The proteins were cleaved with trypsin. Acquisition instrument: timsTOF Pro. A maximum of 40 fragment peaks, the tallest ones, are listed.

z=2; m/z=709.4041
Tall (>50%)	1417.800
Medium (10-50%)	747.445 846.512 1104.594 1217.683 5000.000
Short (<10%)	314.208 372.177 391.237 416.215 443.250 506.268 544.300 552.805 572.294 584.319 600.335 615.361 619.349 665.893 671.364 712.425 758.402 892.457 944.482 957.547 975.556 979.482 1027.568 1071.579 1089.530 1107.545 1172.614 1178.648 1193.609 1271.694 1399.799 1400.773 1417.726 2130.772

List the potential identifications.
  SILEEVKLDMLK - 0.99

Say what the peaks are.
314.208: b3, 372.177: internal-LEE, 391.237: y3, 443.250: b4, 506.268: y4, 544.300: a5, 552.805: y9(2+), 572.294: b5, 600.335: y10-18(2+), 619.349: y5, 665.893: y11(2+), 671.364: b6, 747.445: y6, 846.512: y7, 957.547: y8-18, 975.556: y8, 1027.568: b9, 1104.594: y9, 1217.683: y10, 1271.694: b11, 1417.800: p